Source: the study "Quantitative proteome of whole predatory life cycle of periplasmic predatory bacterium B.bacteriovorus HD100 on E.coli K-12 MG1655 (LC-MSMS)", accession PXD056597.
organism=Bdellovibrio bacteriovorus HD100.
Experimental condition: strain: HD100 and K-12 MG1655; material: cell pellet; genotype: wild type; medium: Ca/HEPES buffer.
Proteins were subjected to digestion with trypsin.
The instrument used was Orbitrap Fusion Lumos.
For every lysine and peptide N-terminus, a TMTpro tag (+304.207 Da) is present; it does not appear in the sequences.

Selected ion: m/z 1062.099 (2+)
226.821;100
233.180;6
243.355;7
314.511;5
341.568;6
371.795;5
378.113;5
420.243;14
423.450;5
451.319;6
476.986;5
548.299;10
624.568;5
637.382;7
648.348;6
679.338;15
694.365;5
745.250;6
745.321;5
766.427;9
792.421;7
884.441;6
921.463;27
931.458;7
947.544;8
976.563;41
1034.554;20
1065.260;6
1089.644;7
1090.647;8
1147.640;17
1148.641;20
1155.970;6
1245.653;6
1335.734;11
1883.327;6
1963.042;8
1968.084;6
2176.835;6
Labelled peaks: 637.382 = y3, 766.427 = y4, 976.563 = y6, 1089.644 = y7, 420.243 = b1, 548.299 = b2, 679.338 = b3, 792.421 = b4, 921.463 = b5, 1034.554 = b6, 1147.640 = b7, 1090.647 = y7 iso1, 1148.641 = b7 iso1
Peptide: DQMIEILPLEKGE
P(correct): 99%
Calculated monoisotopic mass: 2122.1841 Da
Bonds covered: 9 of 12
Taxon: Bdellovibrio bacteriovorus